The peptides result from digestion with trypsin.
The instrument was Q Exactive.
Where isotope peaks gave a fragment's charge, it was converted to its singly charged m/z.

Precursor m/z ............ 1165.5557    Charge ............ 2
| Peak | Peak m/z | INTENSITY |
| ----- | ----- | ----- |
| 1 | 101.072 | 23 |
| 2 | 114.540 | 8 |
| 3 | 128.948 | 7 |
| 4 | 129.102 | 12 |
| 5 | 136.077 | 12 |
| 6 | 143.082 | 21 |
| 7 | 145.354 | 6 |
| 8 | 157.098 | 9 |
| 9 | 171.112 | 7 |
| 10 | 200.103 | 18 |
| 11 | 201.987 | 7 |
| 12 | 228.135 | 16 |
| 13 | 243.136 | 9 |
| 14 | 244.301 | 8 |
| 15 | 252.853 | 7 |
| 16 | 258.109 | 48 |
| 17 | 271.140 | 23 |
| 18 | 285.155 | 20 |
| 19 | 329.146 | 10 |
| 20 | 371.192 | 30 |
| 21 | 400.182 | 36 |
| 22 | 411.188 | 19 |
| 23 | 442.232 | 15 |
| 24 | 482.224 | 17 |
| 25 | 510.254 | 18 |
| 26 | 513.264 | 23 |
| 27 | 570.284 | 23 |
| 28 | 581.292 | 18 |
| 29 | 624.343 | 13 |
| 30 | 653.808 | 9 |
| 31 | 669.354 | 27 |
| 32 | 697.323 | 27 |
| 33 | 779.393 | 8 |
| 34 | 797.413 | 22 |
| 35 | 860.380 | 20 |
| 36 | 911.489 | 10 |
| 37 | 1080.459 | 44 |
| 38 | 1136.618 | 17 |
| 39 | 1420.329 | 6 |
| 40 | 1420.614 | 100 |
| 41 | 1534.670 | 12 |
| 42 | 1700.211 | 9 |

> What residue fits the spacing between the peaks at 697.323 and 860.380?
Delta = 163.057; match: tyrosine (Y) (residue mass 163.063).

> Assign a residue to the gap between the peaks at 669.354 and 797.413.
For a gap of 128.059, the match is glutamine (Q), with residue mass 128.059.

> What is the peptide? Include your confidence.
AAQELGVQIPQDGYYGNYTSR (prob. 99%)

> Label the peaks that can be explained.
697.323 is y6+, 860.380 is y7+, 1080.459 is y9+, 1420.614 is y12+, 143.082 is b2+, 271.140 is b3+, 400.182 is b4+, 513.264 is b5+, 570.284 is b6+, 669.354 is b7+, 797.413 is b8+, 779.393 is b8-H2O+, 129.102 is int. GV-CO, 157.098 is int. GV, 171.112 is int. LG, 200.103 is int. AQ, 228.135 is int. VQ, 258.109 is int. QE, 285.155 is int. GVQ, 329.146 is int. AQE, 371.192 is int. QEL, 101.072 is immonium Q, 136.077 is immonium Y